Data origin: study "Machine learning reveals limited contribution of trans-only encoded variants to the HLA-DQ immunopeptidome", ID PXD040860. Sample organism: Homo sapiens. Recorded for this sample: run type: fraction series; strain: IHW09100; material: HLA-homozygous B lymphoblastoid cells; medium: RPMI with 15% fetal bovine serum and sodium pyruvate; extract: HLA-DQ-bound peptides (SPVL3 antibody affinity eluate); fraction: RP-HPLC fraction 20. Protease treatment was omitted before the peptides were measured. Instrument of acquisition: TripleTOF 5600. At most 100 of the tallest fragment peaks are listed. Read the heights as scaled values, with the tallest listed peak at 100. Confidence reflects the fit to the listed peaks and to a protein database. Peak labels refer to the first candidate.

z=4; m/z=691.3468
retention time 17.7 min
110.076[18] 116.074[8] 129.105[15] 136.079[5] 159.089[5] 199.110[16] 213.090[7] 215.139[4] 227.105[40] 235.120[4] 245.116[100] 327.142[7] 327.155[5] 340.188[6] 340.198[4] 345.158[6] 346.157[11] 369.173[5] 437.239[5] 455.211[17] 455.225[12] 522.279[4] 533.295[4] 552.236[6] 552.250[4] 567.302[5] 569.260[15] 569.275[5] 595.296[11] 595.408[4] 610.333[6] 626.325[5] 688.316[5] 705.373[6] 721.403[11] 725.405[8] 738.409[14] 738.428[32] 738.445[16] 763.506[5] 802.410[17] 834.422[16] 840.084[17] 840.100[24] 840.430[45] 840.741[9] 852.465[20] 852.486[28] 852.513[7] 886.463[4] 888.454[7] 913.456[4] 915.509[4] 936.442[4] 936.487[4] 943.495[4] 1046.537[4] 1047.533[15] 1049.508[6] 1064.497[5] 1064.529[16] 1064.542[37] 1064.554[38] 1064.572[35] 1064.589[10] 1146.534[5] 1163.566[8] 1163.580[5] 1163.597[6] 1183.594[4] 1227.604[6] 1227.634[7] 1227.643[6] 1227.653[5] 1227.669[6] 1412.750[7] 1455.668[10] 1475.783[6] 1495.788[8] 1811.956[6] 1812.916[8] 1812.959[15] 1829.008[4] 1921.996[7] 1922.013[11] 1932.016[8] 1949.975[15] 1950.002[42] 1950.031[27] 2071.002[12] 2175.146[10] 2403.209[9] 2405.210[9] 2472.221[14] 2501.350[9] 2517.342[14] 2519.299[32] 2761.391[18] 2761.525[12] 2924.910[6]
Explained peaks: {"y2": 245.116, "b6": 738.428, "b7": 852.465, "b9": 1064.554, "b10": 1227.604, "b12": 1412.750, "b14+++": 567.302, "b15": 1812.959, "b16": 1950.002, "b21+++": 840.084, "y2-H2O": 227.105, "y5-H2O": 569.260, "b6-NH3": 721.403, "b9-H2O": 1046.537, "b9-NH3": 1047.533, "b13-H2O": 1495.788, "b16-H2O": 1932.016, "a16": 1922.013, "int GTW-H2O": 327.142, "int PEI": 340.188, "int GTW": 345.158, "int PEID": 455.211, "int PRQID": 610.333, "immonium W": 159.089, "b21+++ isotope": 840.430}
Ranked matches:
#1 KPRQIDNPDYKGTWIHPEIDNPE	highly likely
Theoretical neutral mass: 2761.3460 Da | Intensity explained: 40% | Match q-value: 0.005 | From protein: Calreticulin (CALR, P27797) | Position in protein: 276-298 | Organism: Homo sapiens | Observed mass: 2761.358 Da